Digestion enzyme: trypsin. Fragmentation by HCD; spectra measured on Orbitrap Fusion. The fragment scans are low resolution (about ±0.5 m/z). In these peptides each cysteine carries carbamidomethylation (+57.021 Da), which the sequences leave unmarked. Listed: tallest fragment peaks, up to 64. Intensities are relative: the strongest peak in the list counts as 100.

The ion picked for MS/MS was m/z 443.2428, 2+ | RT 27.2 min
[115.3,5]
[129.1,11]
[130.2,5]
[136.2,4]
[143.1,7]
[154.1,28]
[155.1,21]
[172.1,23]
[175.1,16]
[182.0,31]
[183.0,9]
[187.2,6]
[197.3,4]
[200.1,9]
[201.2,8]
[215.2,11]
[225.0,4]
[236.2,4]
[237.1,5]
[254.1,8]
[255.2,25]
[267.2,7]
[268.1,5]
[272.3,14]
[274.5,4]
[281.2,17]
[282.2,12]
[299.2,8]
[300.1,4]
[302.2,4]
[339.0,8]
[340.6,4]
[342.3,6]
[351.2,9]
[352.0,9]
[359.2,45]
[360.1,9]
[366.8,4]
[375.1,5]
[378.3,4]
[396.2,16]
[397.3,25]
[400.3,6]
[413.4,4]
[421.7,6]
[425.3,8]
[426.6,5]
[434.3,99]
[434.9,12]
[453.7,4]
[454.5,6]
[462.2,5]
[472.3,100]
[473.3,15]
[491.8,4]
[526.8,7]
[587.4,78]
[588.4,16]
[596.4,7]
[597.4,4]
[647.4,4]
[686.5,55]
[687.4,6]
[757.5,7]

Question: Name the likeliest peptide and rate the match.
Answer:
1) QAVDLSPR (confidence 99%)

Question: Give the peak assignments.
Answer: 172.1 = a2+, 175.1 = y1+, 182.0 = b2-H2O+, 200.1 = b2+, 255.2 = y2-NH3+, 272.3 = y2+, 281.2 = b3-H2O+, 299.2 = b3+, 359.2 = y3+, 360.1 = y3+ 13C, 396.2 = b4-H2O+, 397.3 = b4-NH3+, 434.3 = parent-H2O++, 472.3 = y4+, 473.3 = y4+ 13C, 587.4 = y5+, 588.4 = y5+ 13C, 596.4 = b6-H2O+, 686.5 = y6+, 687.4 = y6+ 13C, 757.5 = y7+

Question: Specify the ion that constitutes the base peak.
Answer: The peak at m/z 472.3 is the ion y4+, which here means the last 4 residues (LSPR), charge 1+.

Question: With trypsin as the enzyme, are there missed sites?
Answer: None were missed.

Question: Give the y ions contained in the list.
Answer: y1, y2, y3, y4, y5, y6 and y7.